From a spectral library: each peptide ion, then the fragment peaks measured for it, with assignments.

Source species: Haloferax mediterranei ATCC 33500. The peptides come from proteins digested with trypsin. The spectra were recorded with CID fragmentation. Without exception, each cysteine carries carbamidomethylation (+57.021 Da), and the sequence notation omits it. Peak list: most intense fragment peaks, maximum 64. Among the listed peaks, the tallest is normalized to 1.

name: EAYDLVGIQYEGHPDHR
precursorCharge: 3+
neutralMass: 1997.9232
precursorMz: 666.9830
mz: [86.095,102.055,110.073,122.069,136.075,143.117,155.081,173.093,175.119,183.074,185.129,201.089,213.160,229.119,242.151,279.100,287.142,299.172,312.176,346.138,358.204,364.155,386.213,392.176,415.160,461.170,463.221,479.179,505.727,520.238,524.254,546.255,560.743,569.750,570.264,574.254,592.261,598.217,600.294,626.300,626.787,645.284,654.808,660.958,661.308,673.316,704.342,718.339,730.337,760.888,761.387,809.395,818.398,847.374,884.422,899.927,900.427,936.447,997.437,1010.435,1011.423,1096.489,1138.497,1309.605]
i: [0.192,0.057,0.088,0.050,0.315,0.048,0.159,0.182,0.165,0.180,0.058,0.254,0.050,0.083,0.053,0.189,0.044,0.044,0.467,0.183,0.048,0.042,0.043,0.049,0.045,0.454,0.061,0.079,0.061,0.042,0.174,0.073,0.048,0.099,0.112,0.180,0.065,0.046,0.066,0.103,0.070,0.046,1.000,0.042,0.047,0.069,0.429,0.055,0.057,0.169,0.231,0.048,0.370,0.078,0.049,0.115,0.174,0.086,0.061,0.092,0.067,0.057,0.052,0.048]
ann: ["Imm-L/I","a1","Imm-H",null,"Imm-Y",null,null,"a2","y1","b2-H2O",null,"b2","int(LV)","int(DL)","int(IQ)","int(YD)",null,"int(GIQ)","y2","b3-H2O",null,"b3",null,null,null,"b4-H2O","int(AYDL)","b4","y8++",null,"y4",null,"y9-H2O++","y9++",null,"b5-H2O","b5",null,null,"y10++",null,null,"y11++",null,"y5","b6-H2O","y12++","y6","b7-H2O","y13++","y13++ isotope","y14-H2O++","y14++","y7",null,"y15++","y15++ isotope",null,null,"y8",null,null,"y9",null]
Estimated probability: 99%

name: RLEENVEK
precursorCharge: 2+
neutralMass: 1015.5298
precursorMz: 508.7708
mz: [70.064,72.081,72.113,90.976,102.054,124.118,124.139,130.083,135.573,147.113,147.146,157.105,158.961,164.933,183.141,186.909,191.112,214.230,223.203,225.174,226.951,243.130,258.145,295.433,302.854,304.897,321.146,343.156,354.694,372.824,378.680,378.717,397.138,402.202,420.271,440.754,441.017,460.727,460.808,469.226,472.768,479.243,486.248,486.709,489.278,499.769,506.076,510.461,518.428,524.250,528.280,556.232,642.322,663.352,713.394,731.150,741.377,758.409,779.351,854.409,870.444,888.742,928.294,1312.957]
i: [0.286,1.000,0.051,0.284,0.452,0.109,0.031,0.147,0.031,0.393,0.037,0.086,0.110,0.075,0.165,0.072,0.064,0.107,0.094,0.150,0.292,0.140,0.123,0.070,0.319,0.140,0.089,0.142,0.255,0.076,0.195,0.030,0.045,0.126,0.188,0.191,0.119,0.388,0.031,0.057,0.053,0.241,0.124,0.185,0.084,0.167,0.092,0.094,0.103,0.139,0.060,0.103,0.117,0.031,0.609,0.034,0.158,0.054,0.225,0.122,0.083,0.063,0.070,0.037]
ann: [null,"Imm-V",null,null,"Imm-E",null,null,null,null,"y1",null,null,null,null,null,null,null,null,null,null,null,null,"y2-H2O",null,null,null,null,null,null,null,null,null,null,null,null,null,null,null,null,null,null,null,null,null,null,"prec-H2O++",null,null,null,null,"b4",null,"b5",null,null,null,null,null,null,null,"b7",null,null,null]
Estimated probability: 95%

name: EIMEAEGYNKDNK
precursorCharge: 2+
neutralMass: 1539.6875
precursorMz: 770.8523
mz: [56.048,84.042,85.027,102.054,104.051,113.996,157.028,178.051,184.108,195.099,198.030,215.138,216.114,216.144,232.012,234.021,243.134,244.133,261.091,261.153,332.130,350.022,351.138,356.164,376.170,412.149,433.178,441.294,443.042,457.211,461.165,462.165,481.995,503.219,515.325,556.239,570.280,575.255,594.039,618.318,635.953,649.797,649.915,654.096,670.665,716.887,727.449,747.767,761.838,762.348,762.832,762.885,781.384,813.788,838.406,839.388,967.449,1021.444,1038.470,1167.531,1201.515,1280.539,1298.578,1412.659]
i: [0.586,0.227,0.185,0.357,0.636,0.317,0.304,0.253,0.511,0.428,0.274,0.898,0.408,0.473,0.279,0.194,0.857,0.219,0.845,0.895,0.449,1.000,0.178,0.630,0.181,0.171,0.229,0.179,0.992,0.334,0.177,0.298,0.180,0.300,0.253,0.277,0.349,0.233,0.198,0.247,0.426,0.376,0.325,0.329,0.276,0.553,0.230,0.172,0.627,0.985,0.509,0.196,0.313,0.183,0.487,0.261,0.195,0.179,0.408,0.244,0.184,0.467,0.273,0.192]
ann: [null,null,null,"a1","Imm-M",null,null,null,null,null,null,"a2",null,null,null,null,"b2","y2-NH3","int(ME)","y2","int(MEA)",null,null,"b3-H2O",null,null,null,null,null,null,null,null,null,"b4",null,"b5-H2O",null,"y10-H2O++",null,"y5",null,"y11++",null,null,null,null,null,null,"prec-H2O++","prec-NH3++",null,null,"y6",null,"y7",null,"y8","y9-NH3","y9","y10",null,"b11","y11",null]
Estimated probability: 99%

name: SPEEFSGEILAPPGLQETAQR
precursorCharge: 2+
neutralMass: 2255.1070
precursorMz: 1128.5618
mz: [70.063,85.345,157.094,169.096,175.117,185.092,252.098,314.133,374.117,415.182,427.251,548.792,562.242,590.239,604.299,675.086,735.859,752.622,827.308,832.398,838.342,862.920,863.338,864.352,876.455,902.450,930.398,935.458,948.438,972.583,976.418,977.434,989.248,999.517,1047.452,1054.487,1064.870,1071.502,1083.483,1089.508,1096.571,1098.029,1099.426,1114.492,1119.556,1120.551,1123.829,1130.608,1142.522,1143.905,1160.550,1162.443,1167.609,1212.179,1216.261,1257.570,1280.709,1281.682,1295.029,1374.423,1393.777,1394.753,1396.561,1666.866]
i: [0.040,0.039,0.030,0.040,0.106,0.044,0.033,0.050,0.075,0.031,0.032,0.029,0.029,0.056,0.064,0.029,0.045,0.032,0.031,0.028,0.039,0.029,0.090,0.066,0.030,0.031,0.057,0.044,0.030,0.028,0.075,0.064,0.030,0.060,0.031,0.034,0.033,0.044,0.032,0.150,1.000,0.072,0.051,0.029,0.062,0.085,0.031,0.044,0.053,0.048,0.438,0.116,0.251,0.041,0.036,0.028,0.094,0.052,0.032,0.030,0.063,0.029,0.029,0.039]
ann: ["Imm-P",null,"a2","int(AP)","y1","b2",null,"b3",null,null,"int(EILA)","y10++",null,"b5","y5",null,null,null,null,null,null,null,"b8",null,null,null,null,null,null,null,"b9",null,null,"y9",null,null,null,"b10-H2O",null,"b10","y10",null,null,null,"prec-H2O++",null,null,null,"b11-H2O",null,"b11",null,"y11",null,null,null,"y12",null,null,null,"y13",null,null,"y16"]
Estimated probability: 98%